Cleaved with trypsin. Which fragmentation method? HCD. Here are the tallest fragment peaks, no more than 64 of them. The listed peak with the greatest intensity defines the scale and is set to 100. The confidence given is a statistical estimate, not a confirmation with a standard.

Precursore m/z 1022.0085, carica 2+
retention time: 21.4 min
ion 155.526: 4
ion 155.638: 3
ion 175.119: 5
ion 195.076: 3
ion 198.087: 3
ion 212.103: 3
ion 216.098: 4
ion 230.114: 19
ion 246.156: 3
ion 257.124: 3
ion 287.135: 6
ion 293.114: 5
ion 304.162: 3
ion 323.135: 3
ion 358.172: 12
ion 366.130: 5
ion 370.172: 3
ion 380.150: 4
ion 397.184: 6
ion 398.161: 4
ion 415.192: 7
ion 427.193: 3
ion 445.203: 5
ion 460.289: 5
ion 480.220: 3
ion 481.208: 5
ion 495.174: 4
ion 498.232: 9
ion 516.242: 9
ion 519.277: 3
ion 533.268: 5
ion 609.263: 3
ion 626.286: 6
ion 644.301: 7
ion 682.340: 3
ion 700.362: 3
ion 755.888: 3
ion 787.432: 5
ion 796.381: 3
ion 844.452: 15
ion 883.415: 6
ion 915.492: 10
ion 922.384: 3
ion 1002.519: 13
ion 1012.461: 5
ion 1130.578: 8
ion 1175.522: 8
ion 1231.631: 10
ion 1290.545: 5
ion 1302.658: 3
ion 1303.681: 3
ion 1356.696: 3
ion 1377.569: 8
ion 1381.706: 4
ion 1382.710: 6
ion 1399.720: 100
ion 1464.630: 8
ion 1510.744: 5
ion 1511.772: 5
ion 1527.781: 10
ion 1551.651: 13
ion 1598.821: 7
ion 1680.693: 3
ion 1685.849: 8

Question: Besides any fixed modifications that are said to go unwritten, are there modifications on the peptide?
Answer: Modifications to report: none.

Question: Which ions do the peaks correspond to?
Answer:
ion	m/z
y1	175.119
y2	246.156
y4	460.289
y7	787.432
y8	844.452
y9	915.492
y10	1002.519
y11	1130.578
y12	1231.631
y13	1302.658
y14	1399.720
y14++	700.362
y15	1527.781
y16	1598.821
y17	1685.849
b2	230.114
b3	358.172
b4	445.203
b5	516.242
b6	644.301
y14-H2O	1381.706
y15-NH3	1510.744
b2-H2O	212.103
b4-H2O	427.193
b5-H2O	498.232
b6-H2O	626.286
internal QS-H2O	198.087
internal QS	216.098
internal QQ	257.124
internal QSA	287.135
internal QQSA	415.192
y14-H2O iso1	1382.710

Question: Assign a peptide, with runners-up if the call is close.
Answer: TQQSAQPATQSAGPTETLAR
Reliability: 0.99

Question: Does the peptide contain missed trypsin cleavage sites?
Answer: Count: 0.